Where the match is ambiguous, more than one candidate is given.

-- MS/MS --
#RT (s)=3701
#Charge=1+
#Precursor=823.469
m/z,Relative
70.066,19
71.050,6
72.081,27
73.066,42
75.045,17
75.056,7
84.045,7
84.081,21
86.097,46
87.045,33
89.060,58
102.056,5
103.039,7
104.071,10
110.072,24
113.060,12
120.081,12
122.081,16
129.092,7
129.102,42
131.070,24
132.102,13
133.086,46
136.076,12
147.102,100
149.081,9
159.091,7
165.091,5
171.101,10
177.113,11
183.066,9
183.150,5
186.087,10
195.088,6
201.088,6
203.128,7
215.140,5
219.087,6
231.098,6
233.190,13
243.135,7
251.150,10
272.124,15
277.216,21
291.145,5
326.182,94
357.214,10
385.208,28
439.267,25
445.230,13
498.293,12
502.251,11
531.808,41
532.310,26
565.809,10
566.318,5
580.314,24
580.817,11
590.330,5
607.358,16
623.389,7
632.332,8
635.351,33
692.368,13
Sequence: AEAIIHGL, 99%
Modifications: none | Formula: C37H62N10O11 | Calculated monoisotopic mass: 822.4600 Da | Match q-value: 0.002 | Taxon: Homo sapiens | Observed mass: 822.462 Da
Peak assignments: 84.045 [Imm-E-18]; 86.097 [Imm-L/I]; 102.056 [Imm-E]; 110.072 [Imm-H]; 132.102 [y1]; 201.088 [b2]; 272.124 [b3]; 326.182 [y3]; 357.214 [a4]; 385.208 [b4]; 439.267 [y4]; 498.293 [b5]; 607.358 [a6]; 623.389 [y6]; 635.351 [b6]; 692.368 [b7]

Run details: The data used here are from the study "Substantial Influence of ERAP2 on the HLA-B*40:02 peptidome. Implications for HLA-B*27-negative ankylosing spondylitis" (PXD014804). Species sampled: Homo sapiens. Sample conditions: strain: HMy2.C1R transfected with HLA-B*40:02; material: B lymphoblastoid cells; extract: HLA class I-bound peptides (W6/32 immunoaffinity, acid elution). The workflow contained no protease digestion step. Precursors were fragmented using HCD; instrument: Q Exactive.